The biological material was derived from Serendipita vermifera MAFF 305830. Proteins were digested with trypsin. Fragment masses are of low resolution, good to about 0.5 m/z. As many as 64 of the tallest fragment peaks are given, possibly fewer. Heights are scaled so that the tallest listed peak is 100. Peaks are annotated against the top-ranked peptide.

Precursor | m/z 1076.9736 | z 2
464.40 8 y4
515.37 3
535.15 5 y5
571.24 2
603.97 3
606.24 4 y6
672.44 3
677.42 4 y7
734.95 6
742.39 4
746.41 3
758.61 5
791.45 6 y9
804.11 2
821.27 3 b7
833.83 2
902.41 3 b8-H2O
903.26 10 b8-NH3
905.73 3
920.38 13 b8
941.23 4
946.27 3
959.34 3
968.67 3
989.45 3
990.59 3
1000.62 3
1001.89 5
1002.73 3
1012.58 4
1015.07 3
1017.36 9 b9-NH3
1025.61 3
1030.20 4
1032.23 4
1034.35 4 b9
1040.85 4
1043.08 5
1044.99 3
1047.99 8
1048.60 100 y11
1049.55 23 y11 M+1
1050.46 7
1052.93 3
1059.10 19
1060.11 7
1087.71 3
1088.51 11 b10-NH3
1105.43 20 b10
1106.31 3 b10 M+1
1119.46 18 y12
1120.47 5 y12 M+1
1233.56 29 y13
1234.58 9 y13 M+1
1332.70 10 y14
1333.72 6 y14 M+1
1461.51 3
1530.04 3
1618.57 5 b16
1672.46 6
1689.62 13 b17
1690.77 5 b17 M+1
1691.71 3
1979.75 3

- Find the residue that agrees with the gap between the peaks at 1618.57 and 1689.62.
  The gap is 71.05, which matches alanine (A), residue mass 71.04.

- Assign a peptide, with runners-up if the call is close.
  AFNEDDEVNAPC[Carbamidomethyl]GGAAASTTR
Probability correct: 0.99
Runners-up: none

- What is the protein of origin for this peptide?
  Copper acquisition factor BIM1-like domain-containing protein (M408DRAFT_325468, A0A0C3BR11), residues 29 to 49.

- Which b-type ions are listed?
  b7, b8, b9, b10, b16 and b17.